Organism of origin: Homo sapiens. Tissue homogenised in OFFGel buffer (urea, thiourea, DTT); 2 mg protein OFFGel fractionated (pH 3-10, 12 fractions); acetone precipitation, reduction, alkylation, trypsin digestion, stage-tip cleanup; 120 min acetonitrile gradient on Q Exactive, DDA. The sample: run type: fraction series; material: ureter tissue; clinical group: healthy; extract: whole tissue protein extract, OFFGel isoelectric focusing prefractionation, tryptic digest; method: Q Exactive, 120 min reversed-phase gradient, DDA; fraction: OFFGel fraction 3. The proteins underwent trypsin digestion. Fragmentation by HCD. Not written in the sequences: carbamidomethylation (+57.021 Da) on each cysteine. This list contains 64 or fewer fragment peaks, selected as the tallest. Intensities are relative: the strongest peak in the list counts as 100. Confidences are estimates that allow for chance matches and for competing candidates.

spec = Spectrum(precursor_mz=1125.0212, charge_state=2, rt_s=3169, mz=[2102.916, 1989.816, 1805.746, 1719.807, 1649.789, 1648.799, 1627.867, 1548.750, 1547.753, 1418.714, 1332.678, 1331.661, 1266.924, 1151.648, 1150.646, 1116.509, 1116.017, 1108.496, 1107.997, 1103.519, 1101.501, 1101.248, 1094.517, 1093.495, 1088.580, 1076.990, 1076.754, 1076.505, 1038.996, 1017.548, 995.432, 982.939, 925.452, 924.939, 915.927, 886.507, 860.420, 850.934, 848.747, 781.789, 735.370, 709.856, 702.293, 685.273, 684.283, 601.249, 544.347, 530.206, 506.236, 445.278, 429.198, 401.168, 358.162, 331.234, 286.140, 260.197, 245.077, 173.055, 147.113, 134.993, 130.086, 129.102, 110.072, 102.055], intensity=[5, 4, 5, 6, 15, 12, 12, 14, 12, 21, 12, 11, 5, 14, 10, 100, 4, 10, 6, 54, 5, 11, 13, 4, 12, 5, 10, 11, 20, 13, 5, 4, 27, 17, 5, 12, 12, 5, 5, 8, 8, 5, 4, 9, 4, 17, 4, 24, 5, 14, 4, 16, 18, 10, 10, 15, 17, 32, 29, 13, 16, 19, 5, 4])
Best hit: [Carbamyl]-ELDEATESNEAMGREVNALK
Confidence: secure, 99%
Also possible: none close
Modified residues: carbamylation on the N-terminus | Monoisotopic mass: 2248.0278 Da | Error: +0.0 ppm | Intensity explained: 67% | Neutral mass: 2248.028 Da | Order not shown by the fragments: N9-E10, G13-E15
Matched peaks:
102.055  imm E
129.102  y(1)-18
130.086  y(1)-17
147.113  y(1)
173.055  b(1)
245.077  int(DE)
260.197  y(2)
286.140  b(2)
331.234  y(3)
358.162  int(LDE)
401.168  b(3)
429.198  int(LDEA)
445.278  y(4)
530.206  b(4)
544.347  y(5)
601.249  b(5)
684.283  b(6)-18
702.293  b(6)
709.856  y(13)^2+
860.420  y(16)^2+
886.507  y(8)
915.927  y(17)-18^2+
924.939  y(17)^2+
995.432  b(18)^2+
1017.548  y(9)
1038.996  y(19)^2+
1088.580  y(10)
1116.017  parent-18^2+
1116.509  parent-17^2+
1331.661  y(12)
1418.714  y(13)
1547.753  y(14)
1548.750  y(14) isotope
1648.799  y(15)
1649.789  y(15) isotope
1719.807  y(16)
1989.816  b(18)
2102.916  b(19)